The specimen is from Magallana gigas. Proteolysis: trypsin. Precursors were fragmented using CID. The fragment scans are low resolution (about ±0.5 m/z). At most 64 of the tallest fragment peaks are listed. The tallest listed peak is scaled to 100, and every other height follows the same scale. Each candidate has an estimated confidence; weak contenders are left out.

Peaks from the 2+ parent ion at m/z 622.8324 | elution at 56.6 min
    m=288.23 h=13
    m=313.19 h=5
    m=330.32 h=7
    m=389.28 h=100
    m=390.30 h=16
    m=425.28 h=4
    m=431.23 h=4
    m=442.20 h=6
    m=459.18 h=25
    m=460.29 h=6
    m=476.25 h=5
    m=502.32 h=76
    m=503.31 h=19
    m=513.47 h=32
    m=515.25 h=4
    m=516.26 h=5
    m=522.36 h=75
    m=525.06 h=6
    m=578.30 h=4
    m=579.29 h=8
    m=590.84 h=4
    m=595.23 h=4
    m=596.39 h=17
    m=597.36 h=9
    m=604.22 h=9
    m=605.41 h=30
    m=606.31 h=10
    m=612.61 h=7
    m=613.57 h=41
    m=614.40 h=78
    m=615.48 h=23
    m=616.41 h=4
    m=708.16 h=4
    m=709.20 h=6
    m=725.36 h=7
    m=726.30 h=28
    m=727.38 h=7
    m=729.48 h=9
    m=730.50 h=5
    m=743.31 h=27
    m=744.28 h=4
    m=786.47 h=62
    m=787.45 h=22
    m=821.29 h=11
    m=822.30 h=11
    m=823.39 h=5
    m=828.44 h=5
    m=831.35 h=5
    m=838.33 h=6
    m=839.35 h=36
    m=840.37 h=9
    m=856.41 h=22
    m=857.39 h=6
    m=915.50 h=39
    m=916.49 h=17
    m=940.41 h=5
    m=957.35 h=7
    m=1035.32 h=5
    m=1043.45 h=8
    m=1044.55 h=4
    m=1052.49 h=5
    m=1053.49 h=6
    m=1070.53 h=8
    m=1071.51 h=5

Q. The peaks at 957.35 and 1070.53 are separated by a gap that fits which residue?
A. The distance between the peaks is 113.18, which fits the residue mass of leucine or isoleucine (L/I), 113.08.

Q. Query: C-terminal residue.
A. R = arginine.

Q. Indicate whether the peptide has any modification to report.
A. No, nothing to report.

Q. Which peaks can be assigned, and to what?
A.
  288.23 y2
  389.28 y3
  502.32 y4
  729.48 y6
  786.47 y7
  915.50 y8
  522.36 y9(2+)
  579.29 y10(2+)
  459.18 b4
  516.26 b5
  743.31 b7
  856.41 b8
  957.35 b9
  1070.53 b10
  513.47 y9-18(2+)
  313.19 b3-17
  442.20 b4-17
  725.36 b7-18
  726.30 b7-17
  838.33 b8-18
  839.35 b8-17
  940.41 b9-17
  1052.49 b10-18
  1053.49 b10-17
  431.23 a4
  828.44 a8
  613.57 precursor-18(2+)
  390.30 y3 iso1
  460.29 b4 iso1
  503.31 y4 iso1
  727.38 b7-17 iso1
  730.50 y6 iso1
  744.28 b7 iso1
  787.45 y7 iso1
  840.37 b8-17 iso1
  857.39 b8 iso1
  916.49 y8 iso1
  1071.51 b10 iso1

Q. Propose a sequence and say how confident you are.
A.
1. SNQEGNIITIR (prob. 0.99)